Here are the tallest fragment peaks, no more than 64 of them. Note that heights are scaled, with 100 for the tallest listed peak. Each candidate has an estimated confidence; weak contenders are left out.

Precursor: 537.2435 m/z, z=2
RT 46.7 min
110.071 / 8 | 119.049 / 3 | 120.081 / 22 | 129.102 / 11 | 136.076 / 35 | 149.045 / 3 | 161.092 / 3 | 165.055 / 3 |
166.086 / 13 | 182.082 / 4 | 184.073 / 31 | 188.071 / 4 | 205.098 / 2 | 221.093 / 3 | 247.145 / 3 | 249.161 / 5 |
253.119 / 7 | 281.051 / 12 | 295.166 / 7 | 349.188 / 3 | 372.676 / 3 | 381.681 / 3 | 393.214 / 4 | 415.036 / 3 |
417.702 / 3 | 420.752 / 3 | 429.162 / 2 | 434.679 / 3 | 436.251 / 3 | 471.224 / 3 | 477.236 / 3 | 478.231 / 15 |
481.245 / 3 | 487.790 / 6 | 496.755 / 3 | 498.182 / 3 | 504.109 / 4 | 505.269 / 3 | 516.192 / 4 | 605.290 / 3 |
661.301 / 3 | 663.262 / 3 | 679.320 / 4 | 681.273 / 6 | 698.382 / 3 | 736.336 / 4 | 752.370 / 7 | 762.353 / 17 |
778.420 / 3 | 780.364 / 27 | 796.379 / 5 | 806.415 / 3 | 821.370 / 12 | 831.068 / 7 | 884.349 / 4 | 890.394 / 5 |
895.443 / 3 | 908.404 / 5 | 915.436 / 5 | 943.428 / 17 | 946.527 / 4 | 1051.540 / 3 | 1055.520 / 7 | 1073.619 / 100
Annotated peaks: y1 +F = 166.09, y2 +S = 253.12, y6 = 681.27, b3 +KTY = 393.21, b5 +PD = 605.29, b7 +TD = 821.37, b8 +S = 908.40, y6-H2O = 663.26, b8-H2O = 890.39, int. PDTD = 429.16, int. PDTDS = 516.19, Imm-F = 120.08, Imm-Y = 136.08
Ranked matches:
* KTYPDTDSF (very high)
Error: +1.1 ppm
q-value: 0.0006
Stretches of unproven order: K1-Y3, P4-D5, T6-D7

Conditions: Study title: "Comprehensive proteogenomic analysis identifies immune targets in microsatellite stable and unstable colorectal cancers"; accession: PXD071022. This one is from Homo sapiens. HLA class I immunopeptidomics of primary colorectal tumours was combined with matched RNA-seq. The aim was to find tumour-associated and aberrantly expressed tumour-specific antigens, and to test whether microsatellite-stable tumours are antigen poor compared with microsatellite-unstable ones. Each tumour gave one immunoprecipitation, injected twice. Experimental condition: material: primary tumor tissue (colon); clinical group: colorectal adenocarcinoma; extract: HLA class I peptides (W6/32 immunoprecipitation). Peptides analyzed as is, no protease digest. Spectra were acquired on Orbitrap Ascend.